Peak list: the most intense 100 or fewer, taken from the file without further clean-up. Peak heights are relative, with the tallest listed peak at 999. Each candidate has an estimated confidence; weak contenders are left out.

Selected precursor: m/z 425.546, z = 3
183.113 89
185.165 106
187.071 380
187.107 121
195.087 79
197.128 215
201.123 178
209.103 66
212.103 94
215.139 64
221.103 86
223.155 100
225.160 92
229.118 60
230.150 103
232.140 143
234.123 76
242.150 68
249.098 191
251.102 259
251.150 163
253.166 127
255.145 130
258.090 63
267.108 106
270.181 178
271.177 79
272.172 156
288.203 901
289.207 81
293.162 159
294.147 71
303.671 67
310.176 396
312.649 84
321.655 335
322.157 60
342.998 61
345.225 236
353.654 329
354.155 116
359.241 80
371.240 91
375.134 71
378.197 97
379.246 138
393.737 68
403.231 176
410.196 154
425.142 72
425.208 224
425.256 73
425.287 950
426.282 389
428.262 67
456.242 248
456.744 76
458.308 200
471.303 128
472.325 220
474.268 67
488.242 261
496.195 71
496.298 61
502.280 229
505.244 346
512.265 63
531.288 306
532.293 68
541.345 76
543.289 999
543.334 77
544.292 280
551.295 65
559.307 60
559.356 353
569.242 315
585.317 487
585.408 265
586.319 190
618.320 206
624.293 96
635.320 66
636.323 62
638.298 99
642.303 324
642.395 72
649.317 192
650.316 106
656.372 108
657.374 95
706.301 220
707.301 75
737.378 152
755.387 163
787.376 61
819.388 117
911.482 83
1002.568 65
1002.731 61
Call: GEIGVLHGSMM[Oxidation]K
Confidence: 80%
Runners-up: GEIGVLHGSM[Oxidation]MK - 10%
The peaks do not settle the modification site.
Source protein: Tryptophan synthase beta chain (trpB-1, Q8KF11)
Location: 282-293
Organism: Chlorobaculum tepidum
Neutral mass: 1273.616 Da
Ion assignments under the best match:
294.147 → y2
569.242 → y5
706.301 → y6
353.654 → y6++
819.388 → y7
410.196 → y7++
488.242 → y9++
187.071 → b2
456.242 → b5
230.150 → y2-CH4SO
505.244 → y5-CH4SO
642.303 → y6-CH4SO
321.655 → y6-CH4SO++
755.387 → y7-CH4SO
378.197 → y7-CH4SO++
911.482 → y9-CH4SO
322.157 → y6-CH4SO++ M+1
354.155 → y6++ M+1
707.301 → y6 M+1
Looks chimeric with: LRGTDLSGADLR, 3+, precursor 425.23. Ions: y2 288.203, y3 403.231, b4 428.262, y4 474.268, y5 531.288, b5 543.289, y6 618.320, b6 656.372

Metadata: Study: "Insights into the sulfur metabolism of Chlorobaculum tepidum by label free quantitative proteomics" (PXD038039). The sample material stems from Chlorobaculum tepidum TLS. The sample: material: whole cell lysate; time: 40 hours post incubation. Proteins were cut into peptides with trypsin. Ions fragmented via HCD.